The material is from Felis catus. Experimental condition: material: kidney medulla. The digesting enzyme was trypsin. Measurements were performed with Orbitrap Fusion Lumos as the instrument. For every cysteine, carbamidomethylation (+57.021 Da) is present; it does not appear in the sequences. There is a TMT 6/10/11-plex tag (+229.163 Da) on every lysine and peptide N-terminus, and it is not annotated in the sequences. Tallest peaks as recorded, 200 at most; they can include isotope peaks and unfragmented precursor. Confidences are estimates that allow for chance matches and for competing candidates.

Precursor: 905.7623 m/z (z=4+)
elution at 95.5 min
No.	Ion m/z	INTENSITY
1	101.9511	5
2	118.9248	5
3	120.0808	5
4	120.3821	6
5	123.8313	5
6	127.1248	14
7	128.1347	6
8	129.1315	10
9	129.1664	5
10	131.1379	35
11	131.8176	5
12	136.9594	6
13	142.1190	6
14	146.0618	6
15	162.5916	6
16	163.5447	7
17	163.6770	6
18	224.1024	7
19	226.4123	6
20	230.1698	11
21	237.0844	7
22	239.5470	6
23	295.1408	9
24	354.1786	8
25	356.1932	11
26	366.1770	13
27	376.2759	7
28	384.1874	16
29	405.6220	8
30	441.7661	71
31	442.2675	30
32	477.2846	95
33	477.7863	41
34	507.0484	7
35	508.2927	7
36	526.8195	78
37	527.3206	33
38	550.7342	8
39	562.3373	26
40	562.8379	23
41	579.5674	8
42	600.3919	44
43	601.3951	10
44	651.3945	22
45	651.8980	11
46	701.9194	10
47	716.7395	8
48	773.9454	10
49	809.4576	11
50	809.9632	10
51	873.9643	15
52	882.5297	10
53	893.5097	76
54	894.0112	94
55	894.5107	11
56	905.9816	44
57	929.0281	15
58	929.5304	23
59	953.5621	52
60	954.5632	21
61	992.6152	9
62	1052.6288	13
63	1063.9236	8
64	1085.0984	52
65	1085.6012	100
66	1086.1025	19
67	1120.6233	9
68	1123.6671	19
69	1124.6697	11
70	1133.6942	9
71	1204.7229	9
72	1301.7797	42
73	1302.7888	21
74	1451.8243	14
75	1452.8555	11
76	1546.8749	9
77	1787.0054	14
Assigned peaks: 127.1248: reporter ion, 128.1347: reporter ion, 129.1315: reporter ion, 131.1379: reporter ion, 230.1698: cleaved tag, 354.1786: internal PAGGA, 376.2759: y1, 384.1874: internal PGSAA, 600.3919: b4, 601.3951: b4 iso1, 651.3945: y8++, 651.8980: y8++ iso1, 701.9194: y9++, 773.9454: y11++, 809.4576: y12++, 809.9632: y12++ iso1, 882.5297: b8, 893.5097: y14++, 894.0112: y14++ iso1, 894.5107: y14++ iso2, 929.0281: y15++, 929.5304: y15++ iso1, 953.5621: b9, 954.5632: b9 iso1, 1052.6288: b10, 1085.0984: y19++, 1085.6012: y19++ iso1, 1086.1025: y19++ iso2, 1120.6233: y20++, 1123.6671: b11, 1124.6697: b11 iso1, 1133.6942: y6, 1204.7229: y7, 1301.7797: y8, 1302.7888: y8 iso1, 1546.8749: y11
Proposed peptide: LASVPAGGAVAVSAAPGSAAPAAGSTPAAAEEKK
Match probability: 0.90
Elemental formula: C150[13C]12H270N39[15N]3O50; Monoisotopic mass: 3619.0190 Da; Precursor mass error: +0.3 ppm; Intensity explained: 55%; Backbone bonds with an ion: 16 of 33; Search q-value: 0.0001; Source protein: Large ribosomal subunit protein P2 (RPLP2, A0ABI7W5G5); Protein positions: 62-95; Observed mass: 3619.020 Da; Order not shown by the fragments: L1-V4, P5-G8, V12-A14, P16-A19, P21-A22, G24-S25, A29-K33